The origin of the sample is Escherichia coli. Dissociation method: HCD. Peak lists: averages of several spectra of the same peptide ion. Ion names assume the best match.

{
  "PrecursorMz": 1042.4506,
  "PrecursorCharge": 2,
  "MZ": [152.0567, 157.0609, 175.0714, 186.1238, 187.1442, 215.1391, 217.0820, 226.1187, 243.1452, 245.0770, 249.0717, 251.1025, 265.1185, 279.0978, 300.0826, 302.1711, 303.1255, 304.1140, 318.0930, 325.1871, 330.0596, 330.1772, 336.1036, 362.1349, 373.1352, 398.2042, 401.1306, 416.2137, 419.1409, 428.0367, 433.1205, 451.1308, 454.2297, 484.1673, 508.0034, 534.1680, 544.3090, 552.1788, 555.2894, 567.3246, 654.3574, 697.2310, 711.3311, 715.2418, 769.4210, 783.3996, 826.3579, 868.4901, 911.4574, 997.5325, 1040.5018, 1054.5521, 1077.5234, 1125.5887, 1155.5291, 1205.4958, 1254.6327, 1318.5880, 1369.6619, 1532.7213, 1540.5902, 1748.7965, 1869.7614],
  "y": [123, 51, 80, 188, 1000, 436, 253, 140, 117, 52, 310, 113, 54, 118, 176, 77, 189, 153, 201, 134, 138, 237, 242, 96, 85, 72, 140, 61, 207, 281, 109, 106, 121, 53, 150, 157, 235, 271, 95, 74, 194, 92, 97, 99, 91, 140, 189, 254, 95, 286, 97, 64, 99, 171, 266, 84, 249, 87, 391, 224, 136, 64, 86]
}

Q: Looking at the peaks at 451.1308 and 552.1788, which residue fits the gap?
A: Difference 101.0480, in line with threonine (T) (residue mass 101.0477).

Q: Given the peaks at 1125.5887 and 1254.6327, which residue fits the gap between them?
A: The separation is 129.0440, consistent with glutamate (E) at residue mass 129.0426.

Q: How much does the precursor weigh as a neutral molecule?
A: From (m/z − 1.00728) × 2 we get 2082.887 Da.

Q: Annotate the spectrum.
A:
186.1238	int(GK)
187.1442	a2
215.1391	b2
217.0820	int(TD)
226.1187	int(PQ)
243.1452	int(GGK)
245.0770	int(ED)
249.0717	y2
251.1025	int(DY-CO)
265.1185	int(YT)
279.0978	int(DY)
302.1711	b3
304.1140	int(TDS)
318.0930	y3-H2O
325.1871	int(PQV)
330.1772	int(SGGK)
336.1036	y3
373.1352	int(GAED)
398.2042	b5-H2O
416.2137	b5
419.1409	int(TDSD)
433.1205	y4-H2O
451.1308	y4
454.2297	int(PQVE)
534.1680	y5-H2O
544.3090	b6
552.1788	y5
697.2310	y6-H2O
715.2418	y6
769.4210	b8
868.4901	b9
997.5325	b10
1054.5521	b11
1125.5887	b12
1254.6327	b13
1369.6619	b14
1532.7213	b15
1540.5902	y14
1748.7965	b17
1869.7614	y18

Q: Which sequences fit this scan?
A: TLSGGKPQVEGAEDYTDSDD (almost certain)

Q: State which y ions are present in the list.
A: y2, y3, y4, y5, y6, y14 and y18.

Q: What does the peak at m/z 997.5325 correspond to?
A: The annotation at m/z 997.5325 is b10, which stands for the first 10 residues (TLSGGKPQVE), charge 1+.

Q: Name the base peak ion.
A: The ion a2 accounts for m/z 187.1442: the first 2 residues (TL), charge 1+, minus CO.

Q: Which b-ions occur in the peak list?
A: b2, b3, b5, b6, b8, b9, b10, b11, b12, b13, b14, b15 and b17.